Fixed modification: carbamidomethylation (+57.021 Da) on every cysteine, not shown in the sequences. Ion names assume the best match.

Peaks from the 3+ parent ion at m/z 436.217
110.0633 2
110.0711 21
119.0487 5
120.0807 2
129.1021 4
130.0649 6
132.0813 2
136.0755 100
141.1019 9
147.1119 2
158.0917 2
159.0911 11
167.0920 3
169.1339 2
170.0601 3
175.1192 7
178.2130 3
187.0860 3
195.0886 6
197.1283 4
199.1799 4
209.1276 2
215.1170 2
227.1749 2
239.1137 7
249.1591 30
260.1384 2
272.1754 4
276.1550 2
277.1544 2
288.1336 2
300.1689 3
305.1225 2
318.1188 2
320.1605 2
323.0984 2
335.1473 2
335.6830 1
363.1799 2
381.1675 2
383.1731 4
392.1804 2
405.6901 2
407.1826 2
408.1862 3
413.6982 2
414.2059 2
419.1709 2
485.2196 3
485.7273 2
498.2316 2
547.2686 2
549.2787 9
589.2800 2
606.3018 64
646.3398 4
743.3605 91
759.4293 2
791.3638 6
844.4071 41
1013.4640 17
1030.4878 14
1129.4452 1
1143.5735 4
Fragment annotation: 175.1192 is y1 +R, 335.1473 is y2 +C, 549.2787 is y4 +IT, 606.3018 is y5 +G, 743.3605 is y6 +H, 844.4071 is y7 +T, 1030.4878 is y8 +W, 1143.5735 is y9 +L, 277.1544 is b2 +YL, 158.0917 is y1-NH3, 318.1188 is y2-NH3, 419.1709 is y3-NH3, 589.2800 is y5-NH3, 363.1799 is y6-H2O(2+), 413.6982 is y7-H2O(2+), 1013.4640 is y8-NH3, 249.1591 is a2, 167.0920 is HG-CO internal, 195.0886 is HG internal, 239.1137 is TH internal, 260.1384 is WT-CO internal, 272.1754 is LW-CO internal, 288.1336 is WT internal, 300.1689 is LW internal, 110.0711 is imm. H, 136.0755 is imm. Y, 159.0911 is imm. W
Hits:
#1 YLWTHGITCR (prob. 0.99)
PTMs: only the fixed ones | Backbone bonds with an ion: 8 of 9 | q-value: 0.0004 | Measured neutral mass: 1305.629 Da | Residues the ladder does not order: I7-T8

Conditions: Proteins were cut into peptides with trypsin. Instrument: Orbitrap Fusion Lumos.